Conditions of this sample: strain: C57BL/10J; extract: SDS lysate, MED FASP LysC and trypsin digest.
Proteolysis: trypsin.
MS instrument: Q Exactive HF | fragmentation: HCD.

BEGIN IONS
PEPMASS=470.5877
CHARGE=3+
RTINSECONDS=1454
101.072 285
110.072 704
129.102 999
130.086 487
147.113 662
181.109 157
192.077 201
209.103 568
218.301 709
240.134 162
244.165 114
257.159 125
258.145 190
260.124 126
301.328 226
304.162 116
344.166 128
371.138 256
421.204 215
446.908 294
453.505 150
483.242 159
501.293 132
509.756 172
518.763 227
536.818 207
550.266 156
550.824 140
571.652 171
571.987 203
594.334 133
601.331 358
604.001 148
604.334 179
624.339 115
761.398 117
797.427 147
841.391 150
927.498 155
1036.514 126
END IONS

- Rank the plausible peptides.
  AHEAERIASAVQK [high, 99%]

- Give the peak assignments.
  101.072 [immonium Q] | 110.072 [immonium H] | 129.102 [y1-H2O] | 130.086 [y1-NH3] | 147.113 [y1] | 181.109 [a2] | 209.103 [b2] | 257.159 [y2-H2O] | 258.145 [y2-NH3] | 446.908 [y12+++] | 483.242 [b9++] | 501.293 [y9++] | 509.756 [b10-H2O++] | 518.763 [b10++] | 601.331 [y11++] | 1036.514 [b10]